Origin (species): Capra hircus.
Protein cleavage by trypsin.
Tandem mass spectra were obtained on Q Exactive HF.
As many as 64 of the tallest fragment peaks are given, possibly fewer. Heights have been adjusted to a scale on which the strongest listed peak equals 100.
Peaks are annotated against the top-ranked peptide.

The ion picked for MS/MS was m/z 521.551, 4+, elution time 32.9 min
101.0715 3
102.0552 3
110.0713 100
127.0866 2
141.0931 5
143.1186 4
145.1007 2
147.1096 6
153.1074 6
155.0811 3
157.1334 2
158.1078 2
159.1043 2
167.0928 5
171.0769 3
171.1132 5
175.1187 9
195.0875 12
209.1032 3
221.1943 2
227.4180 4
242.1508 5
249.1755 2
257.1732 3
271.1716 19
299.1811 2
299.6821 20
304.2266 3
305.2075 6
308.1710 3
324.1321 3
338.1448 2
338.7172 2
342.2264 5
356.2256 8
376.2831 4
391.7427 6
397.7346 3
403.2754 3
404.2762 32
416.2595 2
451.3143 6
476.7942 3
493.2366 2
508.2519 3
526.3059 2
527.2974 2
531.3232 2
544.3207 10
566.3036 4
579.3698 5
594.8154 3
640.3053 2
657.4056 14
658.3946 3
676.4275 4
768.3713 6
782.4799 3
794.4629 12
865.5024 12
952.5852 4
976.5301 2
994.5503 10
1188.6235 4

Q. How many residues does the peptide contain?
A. 16 amino acid residues.

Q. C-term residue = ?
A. The residue is arginine (R).

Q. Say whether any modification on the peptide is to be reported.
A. Yes, it carries an iTRAQ 8-plex tag on the N-terminus.

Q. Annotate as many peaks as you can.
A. y1 at 175.1187; y3 at 416.2595; y4 at 544.3207; y5 at 657.4056; y6 at 794.4629; y6++ at 397.7346; y7 at 865.5024; y8 at 994.5503; y9++ at 566.3036; y10 at 1188.6235; y10++ at 594.8154; b1 at 404.2762; b2++ at 271.1716; b3++ at 299.6821; b4++ at 356.2256; b5 at 782.4799; b5++ at 391.7427; b7 at 952.5852; b7++ at 476.7942; y4-H2O at 526.3059; y4-NH3 at 527.2974; y8-H2O at 976.5301; a1 at 376.2831; int. GL-CO at 143.1186; int. HG-CO at 167.0928; int. GL at 171.1132; int. HG at 195.0875; int. AH at 209.1032; int. LQ at 242.1508; int. HGL at 308.1710; int. GHE at 324.1321; int. HEA at 338.1448; immonium Q at 101.0715; immonium E at 102.0552; immonium H at 110.0713

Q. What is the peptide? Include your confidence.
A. [+304.2054]-VHGLALGHEAHLQQLR 99%

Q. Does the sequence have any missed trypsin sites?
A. No missed cleavages.

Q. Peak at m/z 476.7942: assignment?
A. That's b7++ at m/z 476.7942, in other words the first 7 residues (VHGLALG), charge 2+.

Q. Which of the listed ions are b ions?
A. b1, b2, b3, b4, b5 and b7.

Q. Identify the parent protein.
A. Elastin microfibril interfacer 3 (EMILIN3, A0A452FSR5), residues 272 to 287; it is shared, with other genes numbering 1.